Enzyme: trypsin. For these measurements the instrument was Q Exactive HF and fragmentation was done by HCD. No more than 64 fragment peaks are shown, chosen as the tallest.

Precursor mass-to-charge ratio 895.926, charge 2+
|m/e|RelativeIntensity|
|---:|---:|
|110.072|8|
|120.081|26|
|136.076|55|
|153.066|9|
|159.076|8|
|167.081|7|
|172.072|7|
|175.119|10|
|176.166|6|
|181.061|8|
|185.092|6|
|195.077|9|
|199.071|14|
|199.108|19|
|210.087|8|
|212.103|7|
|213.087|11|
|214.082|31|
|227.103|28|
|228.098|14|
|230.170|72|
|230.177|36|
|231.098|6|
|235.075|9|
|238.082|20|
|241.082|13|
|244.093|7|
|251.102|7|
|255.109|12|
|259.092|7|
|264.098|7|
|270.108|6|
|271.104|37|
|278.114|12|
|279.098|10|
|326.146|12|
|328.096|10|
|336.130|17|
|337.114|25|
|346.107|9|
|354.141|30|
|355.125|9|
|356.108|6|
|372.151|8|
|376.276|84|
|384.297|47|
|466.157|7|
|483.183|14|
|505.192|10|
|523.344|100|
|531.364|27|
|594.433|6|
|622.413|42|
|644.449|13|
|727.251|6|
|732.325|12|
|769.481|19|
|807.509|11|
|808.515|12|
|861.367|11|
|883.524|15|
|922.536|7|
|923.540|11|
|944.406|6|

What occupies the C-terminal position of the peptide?
Lysine, i.e. K.

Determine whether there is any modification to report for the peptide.
Yes, this peptide carries acetylation on the N-terminus and a TMT 6/10/11-plex tag on K13.

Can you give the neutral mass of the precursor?
1789.837 Da, i.e. (m/z − 1.00728) × 2.

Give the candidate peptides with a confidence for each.
  [Acetyl]-GNGTEEDYNFVFK[TMT6plex] 99%

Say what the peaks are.
ion	m/z
y1+	376.276
y2+	523.344
y3+	622.413
y4+	769.481
y5+	883.524
b2+	214.082
b3+	271.104
b4+	372.151
b4-H2O+	354.141
b4-NH3+	355.125
b5-H2O+	483.183
b7-H2O+	727.251
int(GT)	159.076
int(NG)	172.072
int(TE-H2O)	213.087
int(TE)	231.098
int(EE-H2O)	241.082
int(DY-CO)	251.102
int(EE)	259.092
int(YN)	278.114
int(DY)	279.098
Imm-F	120.081
Imm-Y	136.076
cleaved tag	230.170

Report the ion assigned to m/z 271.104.
mz=271.104; ion=b3+; description=the first 3 residues (GNG), charge 1+